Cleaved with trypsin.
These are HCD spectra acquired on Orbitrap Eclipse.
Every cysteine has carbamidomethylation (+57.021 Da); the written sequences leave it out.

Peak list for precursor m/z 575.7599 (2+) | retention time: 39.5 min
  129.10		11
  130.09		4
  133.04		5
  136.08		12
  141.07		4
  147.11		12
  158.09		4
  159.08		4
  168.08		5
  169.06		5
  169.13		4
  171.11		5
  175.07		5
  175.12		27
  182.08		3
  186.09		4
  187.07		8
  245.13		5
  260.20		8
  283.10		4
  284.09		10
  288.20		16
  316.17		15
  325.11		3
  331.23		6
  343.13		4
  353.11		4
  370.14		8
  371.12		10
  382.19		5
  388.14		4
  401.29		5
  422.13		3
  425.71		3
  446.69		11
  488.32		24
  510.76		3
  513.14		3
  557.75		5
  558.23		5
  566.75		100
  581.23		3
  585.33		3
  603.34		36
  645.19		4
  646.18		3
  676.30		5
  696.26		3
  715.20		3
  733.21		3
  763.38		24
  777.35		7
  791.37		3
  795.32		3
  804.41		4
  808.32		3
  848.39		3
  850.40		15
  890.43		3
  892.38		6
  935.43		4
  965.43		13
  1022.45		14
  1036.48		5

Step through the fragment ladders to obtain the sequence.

The precursor, m/z 575.7599 with charge state 2+, has neutral mass 1149.505 Da.

y ions in order from the C-terminus, measured from water plus a proton (19.018):
y1 175.12: +156.10 = R
y2 288.20: +113.08 = L/I
y3 401.29: +113.09 = L/I
y4 488.32: +87.03 = S
y5 603.34: +115.02 = D
y6 763.38: +160.04 = C(+57.02)
y7 850.40: +87.02 = S
y8 965.43: +115.03 = D
y9 1022.45: +57.02 = G
From the last y ion to the intact peptide (MH+): 128.06 = Q

b ladder, starting at 1.007 for a proton, read from the N-terminus:
b2 186.09: +185.08 = a gap that may be A + N, or G + Q (this step gives no order)
b4 388.14: +202.05 = a gap that may be D + S (this step gives no order)

Peptide matched to the spectrum: QGDSCDSIIR, computed mass 1149.508 Da. The masses do not tell L from I, so that choice is not read from the ladders.

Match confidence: very high
Fragment annotation:
133.04	C(cam) immonium
158.09	a2
168.08	b2-18
169.06	b2-17
175.12	y1
186.09	b2
283.10	b3-18
284.09	b3-17
288.20	y2
370.14	b4-18
371.12	b4-17
382.19	y6^2+
388.14	b4
401.29	y3
425.71	y7^2+
488.32	y4
566.75	parent-18^2+
585.33	y5-18
603.34	y5
645.19	b6-18
646.18	b6-17
733.21	b7-17
763.38	y6
850.40	y7
965.43	y8
1022.45	y9